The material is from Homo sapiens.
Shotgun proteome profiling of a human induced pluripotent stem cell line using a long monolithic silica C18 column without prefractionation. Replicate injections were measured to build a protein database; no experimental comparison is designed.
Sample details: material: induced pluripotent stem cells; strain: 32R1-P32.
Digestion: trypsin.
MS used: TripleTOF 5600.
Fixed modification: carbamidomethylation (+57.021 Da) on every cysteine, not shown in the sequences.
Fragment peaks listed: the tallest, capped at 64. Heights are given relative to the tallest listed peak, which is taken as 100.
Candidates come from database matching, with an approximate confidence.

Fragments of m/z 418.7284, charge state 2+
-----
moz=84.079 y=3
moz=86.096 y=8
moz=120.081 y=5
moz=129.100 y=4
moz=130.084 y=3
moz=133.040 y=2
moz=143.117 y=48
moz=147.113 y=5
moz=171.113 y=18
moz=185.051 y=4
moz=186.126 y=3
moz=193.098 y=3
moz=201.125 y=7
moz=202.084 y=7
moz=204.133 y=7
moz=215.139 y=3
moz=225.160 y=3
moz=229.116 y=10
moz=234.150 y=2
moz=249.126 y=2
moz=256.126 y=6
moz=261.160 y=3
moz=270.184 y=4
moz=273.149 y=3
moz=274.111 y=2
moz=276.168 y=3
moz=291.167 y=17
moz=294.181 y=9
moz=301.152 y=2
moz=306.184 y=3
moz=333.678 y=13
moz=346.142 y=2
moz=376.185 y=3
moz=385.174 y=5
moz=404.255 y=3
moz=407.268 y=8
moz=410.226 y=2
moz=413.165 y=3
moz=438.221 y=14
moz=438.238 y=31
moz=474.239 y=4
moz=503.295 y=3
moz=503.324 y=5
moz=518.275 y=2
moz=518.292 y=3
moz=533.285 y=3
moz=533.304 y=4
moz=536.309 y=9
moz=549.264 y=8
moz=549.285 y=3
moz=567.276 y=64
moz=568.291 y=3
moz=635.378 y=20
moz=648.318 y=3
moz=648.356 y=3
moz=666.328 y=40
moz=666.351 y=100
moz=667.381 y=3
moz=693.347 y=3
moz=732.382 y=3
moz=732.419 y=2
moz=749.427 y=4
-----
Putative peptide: SNVEIFK
Probability correct: 0.95
Elemental formula: C38H61N9O12
Share of listed intensity explained: 16%
Bond coverage: 6 of 6
From protein: Protein SDA1 homolog (SDAD1, Q9NVU7)
Protein's organism: Homo sapiens
Residues whose order the peaks leave open: none
Peak labels:
| m/z | ion |
|---|---|
| 86.096 | L/I immonium |
| 120.081 | F immonium |
| 130.084 | y1-NH3 |
| 147.113 | y1 |
| 202.084 | b2 |
| 294.181 | y2 |
| 301.152 | b3 |
| 407.268 | y3 |
| 413.165 | b4-NH3 |
| 518.292 | y4-H2O |
| 536.309 | y4 |
| 635.378 | y5 |
| 732.382 | y6-NH3 |
| 749.427 | y6 |
Likely co-fragmented peptide: GIVEFSGK [z=2] - b2 171.113, b3 270.184, y3 291.167, y4 438.238, y5 567.276, y6 666.351